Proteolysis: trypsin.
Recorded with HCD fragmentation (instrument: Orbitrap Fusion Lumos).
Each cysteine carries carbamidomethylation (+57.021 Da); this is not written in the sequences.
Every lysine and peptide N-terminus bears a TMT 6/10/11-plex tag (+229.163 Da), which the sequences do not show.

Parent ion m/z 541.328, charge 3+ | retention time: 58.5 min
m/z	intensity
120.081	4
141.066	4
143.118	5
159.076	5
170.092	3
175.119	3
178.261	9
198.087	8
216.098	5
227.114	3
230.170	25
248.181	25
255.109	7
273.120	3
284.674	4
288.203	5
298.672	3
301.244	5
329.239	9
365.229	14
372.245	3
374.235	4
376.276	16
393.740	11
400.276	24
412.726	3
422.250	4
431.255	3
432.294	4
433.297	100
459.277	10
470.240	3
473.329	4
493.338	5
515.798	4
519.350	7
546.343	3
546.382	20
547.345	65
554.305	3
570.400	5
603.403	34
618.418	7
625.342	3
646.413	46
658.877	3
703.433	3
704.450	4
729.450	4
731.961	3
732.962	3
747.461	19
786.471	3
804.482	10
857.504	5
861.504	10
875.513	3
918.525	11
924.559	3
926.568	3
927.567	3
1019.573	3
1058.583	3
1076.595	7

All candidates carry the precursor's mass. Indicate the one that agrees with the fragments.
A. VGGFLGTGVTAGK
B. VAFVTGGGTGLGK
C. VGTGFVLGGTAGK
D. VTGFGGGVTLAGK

VAFVTGGGTGLGK (B).

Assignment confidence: confident, 99%
Assigned peaks: 120.081 = imm. F, 141.066 = internal TG-H2O, 159.076 = internal TG, 198.087 = internal TGG-H2O, 216.098 = internal TGG, 230.170 = cleaved tag, 273.120 = internal TGGG, 301.244 = a1, 329.239 = b1, 376.276 = y1, 400.276 = b2, 433.297 = y2, 519.350 = a3, 546.382 = y3, 547.345 = b3, 603.403 = y4, 618.418 = a4, 646.413 = b4, 704.450 = y5, 729.450 = b5-H2O, 747.461 = b5, 786.471 = b6-H2O, 804.482 = b6, 857.504 = y8-H2O, 861.504 = b7, 875.513 = y8, 918.525 = b8, 1019.573 = b9, 1058.583 = b10-H2O, 1076.595 = b10